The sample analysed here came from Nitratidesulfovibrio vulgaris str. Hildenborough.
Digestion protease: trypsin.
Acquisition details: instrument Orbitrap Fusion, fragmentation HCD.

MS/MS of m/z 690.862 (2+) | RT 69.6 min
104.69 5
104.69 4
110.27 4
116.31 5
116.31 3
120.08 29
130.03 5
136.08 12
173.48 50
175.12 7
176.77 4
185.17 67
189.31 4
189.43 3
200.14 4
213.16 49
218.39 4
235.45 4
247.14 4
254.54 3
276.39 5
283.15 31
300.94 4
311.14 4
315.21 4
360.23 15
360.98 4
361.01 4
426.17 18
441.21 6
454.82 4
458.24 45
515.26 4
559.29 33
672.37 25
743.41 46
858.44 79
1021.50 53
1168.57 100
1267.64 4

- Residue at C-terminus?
  R, arginine.

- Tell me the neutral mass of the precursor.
  The m/z less the proton mass (1.00728), all multiplied by 2, is 1379.709 Da.

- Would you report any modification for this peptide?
  Nope.

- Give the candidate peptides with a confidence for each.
  #1 IVFYDALTPGER	firm

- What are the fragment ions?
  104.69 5 unassigned
104.69 4 unassigned
110.27 4 unassigned
116.31 5 unassigned
116.31 3 unassigned
120.08 29 F immonium
130.03 5 unassigned
136.08 12 Y immonium
173.48 50 unassigned
175.12 7 y1
176.77 4 unassigned
185.17 67 a2
189.31 4 unassigned
189.43 3 unassigned
200.14 4 unassigned
213.16 49 b2
218.39 4 unassigned
235.45 4 unassigned
247.14 4 VF internal
254.54 3 unassigned
276.39 5 unassigned
283.15 31 FY-CO internal
300.94 4 unassigned
311.14 4 FY internal
315.21 4 unassigned
360.23 15 b3
360.98 4 unassigned
361.01 4 unassigned
426.17 18 FYD internal
441.21 6 y4-NH3
454.82 4 unassigned
458.24 45 y4
515.26 4 unassigned
559.29 33 y5
672.37 25 y6
743.41 46 y7
858.44 79 y8
1021.50 53 y9
1168.57 100 y10
1267.64 4 y11